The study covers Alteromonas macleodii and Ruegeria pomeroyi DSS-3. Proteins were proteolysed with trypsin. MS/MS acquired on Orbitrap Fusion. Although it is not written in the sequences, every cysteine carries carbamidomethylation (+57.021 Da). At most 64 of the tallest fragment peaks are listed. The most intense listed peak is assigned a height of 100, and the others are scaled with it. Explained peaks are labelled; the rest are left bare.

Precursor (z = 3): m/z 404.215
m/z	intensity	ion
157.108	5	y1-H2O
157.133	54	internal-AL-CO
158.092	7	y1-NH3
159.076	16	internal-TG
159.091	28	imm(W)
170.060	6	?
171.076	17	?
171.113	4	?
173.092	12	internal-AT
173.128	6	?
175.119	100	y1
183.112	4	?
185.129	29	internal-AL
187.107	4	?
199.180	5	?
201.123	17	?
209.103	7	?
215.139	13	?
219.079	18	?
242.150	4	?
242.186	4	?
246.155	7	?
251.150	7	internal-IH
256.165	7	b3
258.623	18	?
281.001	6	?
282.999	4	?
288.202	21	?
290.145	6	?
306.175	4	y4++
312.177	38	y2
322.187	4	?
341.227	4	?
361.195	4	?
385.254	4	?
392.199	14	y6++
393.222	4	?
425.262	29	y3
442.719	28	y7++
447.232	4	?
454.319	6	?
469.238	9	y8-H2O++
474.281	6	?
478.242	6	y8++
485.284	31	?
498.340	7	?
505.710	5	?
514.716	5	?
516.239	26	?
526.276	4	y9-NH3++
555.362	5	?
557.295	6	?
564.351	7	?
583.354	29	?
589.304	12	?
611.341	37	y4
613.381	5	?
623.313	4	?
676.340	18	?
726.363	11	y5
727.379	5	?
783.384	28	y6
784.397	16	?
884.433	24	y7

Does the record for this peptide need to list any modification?
No reportable modification.

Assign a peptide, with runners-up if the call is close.
AALATGDWIHR
Assignment confidence: 0.99
Also possible: -

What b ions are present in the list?
b3.

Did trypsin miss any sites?
Missed cleavages: none.

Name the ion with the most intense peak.
m/z: 175.119 | Ion: y1 | Description: the last residue (R), charge 1+